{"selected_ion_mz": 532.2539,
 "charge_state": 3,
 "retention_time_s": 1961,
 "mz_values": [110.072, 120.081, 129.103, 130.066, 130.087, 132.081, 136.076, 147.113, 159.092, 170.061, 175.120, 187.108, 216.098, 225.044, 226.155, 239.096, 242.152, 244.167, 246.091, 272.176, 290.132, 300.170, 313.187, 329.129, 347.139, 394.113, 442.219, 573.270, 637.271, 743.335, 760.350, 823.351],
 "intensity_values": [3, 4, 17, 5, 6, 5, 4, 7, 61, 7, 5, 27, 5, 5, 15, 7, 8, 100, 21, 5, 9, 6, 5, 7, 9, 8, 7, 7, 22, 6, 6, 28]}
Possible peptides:
- MNTLQAIWMM(ox)DPK: low, 55%
- MNTLQAIWM(ox)MDPK: low, 45%
These differ only in where the modification sits.
Protein: Heat shock protein 75 kDa, mitochondrial (TRAP1, Q12931); Protein positions: 292-304
Peaks accounted for, assuming the first: 129.103: y1-H2O; 130.087: y1-NH3; 147.113: y1; 159.092: imm W; 216.098: int NT; 226.155: y2-H2O; 242.152: int LQ; 244.167: y2; 246.091: b2; 272.176: int IW-CO; 300.170: int IW; 313.187: int LQA; 329.129: b3-H2O; 347.139: b3; 394.113: int MM(ox)D; 573.270: y5-CH4SO; 637.271: y5; 823.351: y6

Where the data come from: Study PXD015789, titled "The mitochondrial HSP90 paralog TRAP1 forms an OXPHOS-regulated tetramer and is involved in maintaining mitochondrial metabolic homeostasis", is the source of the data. The material is from Homo sapiens. Recorded for this sample: strain: HEK293T; material: mitochondrial lysate pull-down; treatment: bait: TRAP1 E115A/R402A (low ATPase). The proteins were cleaved with trypsin. Fragmentation by HCD; spectra measured on Q Exactive.